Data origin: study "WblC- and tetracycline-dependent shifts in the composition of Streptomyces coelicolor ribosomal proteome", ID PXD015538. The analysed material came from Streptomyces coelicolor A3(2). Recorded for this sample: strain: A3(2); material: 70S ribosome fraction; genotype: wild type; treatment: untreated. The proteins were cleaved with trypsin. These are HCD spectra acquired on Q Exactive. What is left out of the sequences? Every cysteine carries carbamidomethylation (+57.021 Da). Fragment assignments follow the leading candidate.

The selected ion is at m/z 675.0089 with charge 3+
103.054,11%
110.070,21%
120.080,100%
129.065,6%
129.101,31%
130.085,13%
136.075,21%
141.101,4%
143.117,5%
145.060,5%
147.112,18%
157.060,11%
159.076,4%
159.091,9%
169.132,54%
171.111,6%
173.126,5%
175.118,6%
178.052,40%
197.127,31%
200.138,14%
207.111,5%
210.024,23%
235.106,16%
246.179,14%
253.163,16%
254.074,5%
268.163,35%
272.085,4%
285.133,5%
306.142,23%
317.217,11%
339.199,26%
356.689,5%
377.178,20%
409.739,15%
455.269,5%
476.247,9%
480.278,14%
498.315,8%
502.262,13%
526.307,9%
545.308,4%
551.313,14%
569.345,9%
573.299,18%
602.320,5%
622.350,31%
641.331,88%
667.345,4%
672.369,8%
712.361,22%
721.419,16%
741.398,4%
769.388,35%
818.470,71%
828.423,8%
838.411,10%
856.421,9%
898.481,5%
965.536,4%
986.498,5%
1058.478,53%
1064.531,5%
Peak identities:
147.112 → y1
246.179 → y2
317.217 → y3
480.278 → y4
551.313 → y5
622.350 → y6
721.419 → y7
818.470 → y8
409.739 → y8^2
965.536 → y9
455.269 → b5
526.307 → b6
641.331 → b7
712.361 → b8
356.689 → b8^2
769.388 → b9
856.421 → b10
1058.478 → b12
129.101 → y1-H2O
130.085 → y1-NH3
253.163 → b2-NH3
838.411 → b10-H2O
498.315 → a6
741.398 → a9
828.423 → a10
129.065 → int(AG)
143.117 → int(VA-CO)
145.060 → int(GS)
169.132 → int(PV-CO)
171.111 → int(VA)
197.127 → int(PV)
207.111 → int(AY-CO)
235.106 → int(AY)
268.163 → int(PVA)
306.142 → int(AAY)
339.199 → int(PVAA)
377.178 → int(AAYA)
502.262 → int(PVAAY)
573.299 → int(PVAAYA)
120.080 → F immonium
136.075 → Y immonium
Assignment: LRAGGADAGSSDFPVAAYAVK (very high)
Modifications: none
Calculated mass: 2022.0171 Da
Intensity explained: 81%
Backbone bonds with an ion: 15 of 20
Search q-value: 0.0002
Source protein: Periplasmic binding protein (atrA, Q9RGW8)
Residues: 230-250
Taxon: Streptomyces coelicolor